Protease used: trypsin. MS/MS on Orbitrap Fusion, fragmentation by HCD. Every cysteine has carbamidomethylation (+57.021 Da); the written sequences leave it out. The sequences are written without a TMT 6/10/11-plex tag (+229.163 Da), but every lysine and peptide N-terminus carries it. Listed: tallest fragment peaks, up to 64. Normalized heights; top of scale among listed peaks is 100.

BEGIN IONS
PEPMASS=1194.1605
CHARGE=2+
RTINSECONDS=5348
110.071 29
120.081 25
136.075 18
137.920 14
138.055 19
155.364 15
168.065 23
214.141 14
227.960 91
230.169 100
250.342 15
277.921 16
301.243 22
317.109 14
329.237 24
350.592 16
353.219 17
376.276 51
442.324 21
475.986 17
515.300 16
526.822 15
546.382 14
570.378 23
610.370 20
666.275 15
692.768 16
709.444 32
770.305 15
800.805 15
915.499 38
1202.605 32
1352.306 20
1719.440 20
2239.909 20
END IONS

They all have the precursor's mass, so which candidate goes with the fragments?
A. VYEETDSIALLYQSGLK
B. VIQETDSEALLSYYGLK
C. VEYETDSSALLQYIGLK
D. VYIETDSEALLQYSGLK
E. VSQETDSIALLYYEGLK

It is B, VIQETDSEALLSYYGLK.

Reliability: 99%
Assigned peaks: 136.075 -> immonium Y | 230.169 -> tag ion | 301.243 -> a1+ | 329.237 -> b1+ | 376.276 -> y1+ | 442.324 -> b2+ | 546.382 -> y3+ | 570.378 -> b3+ | 709.444 -> y4+ | 915.499 -> b6+ | 1202.605 -> b9+